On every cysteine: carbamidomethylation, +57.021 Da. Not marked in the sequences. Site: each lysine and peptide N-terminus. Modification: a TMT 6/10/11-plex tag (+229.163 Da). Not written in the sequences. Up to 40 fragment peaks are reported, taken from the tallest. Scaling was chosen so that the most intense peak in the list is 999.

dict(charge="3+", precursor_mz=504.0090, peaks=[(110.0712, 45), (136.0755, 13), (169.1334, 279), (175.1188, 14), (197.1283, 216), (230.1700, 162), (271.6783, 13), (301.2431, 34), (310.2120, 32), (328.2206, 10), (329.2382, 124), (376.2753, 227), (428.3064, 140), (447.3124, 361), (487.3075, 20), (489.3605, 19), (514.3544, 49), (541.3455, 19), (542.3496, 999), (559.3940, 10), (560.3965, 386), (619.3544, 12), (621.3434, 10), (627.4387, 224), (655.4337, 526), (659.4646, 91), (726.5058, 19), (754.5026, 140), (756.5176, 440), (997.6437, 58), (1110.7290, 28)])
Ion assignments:
mz,ion
376.2753,y1 +K
447.3124,y2 +A
560.3965,y3 +I
659.4646,y4 +V
756.5176,y5 +P
329.2382,b1 +V
428.3064,b2 +V
542.3496,b3 +N
655.4337,b4 +I
754.5026,b5 +V
301.2431,a1
514.3544,a3
627.4387,a4
726.5058,a5
169.1334,internal VP-CO
197.1283,internal VP
310.2120,internal IVP
230.1700,tag ion
Top candidate: VVNIVPVIAK
Conf.: confident
PTMs: only the fixed ones | Molecular formula: C66[13C]8H130N14[15N]2O16 | Calculated mass: 1509.0060 Da | Intensity explained: 94% | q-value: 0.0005 | Protein match: Septin-9 (SEPTIN9, Q9UHD8) | Position in protein: 436-445 | Species: Homo sapiens | Neutral mass: 1509.005 Da | Order not fixed by the main ion series: none

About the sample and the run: Species sampled: Homo sapiens. Sample conditions: material: esophageal biopsy; multiplexed: Barrett's esophagus, paired adjacent normal and non-Barrett's control biopsies. The digesting enzyme was trypsin. Mass spectrometer used: Q Exactive HF-X. Fragments with a clear isotope pattern were recalculated as singly charged ions.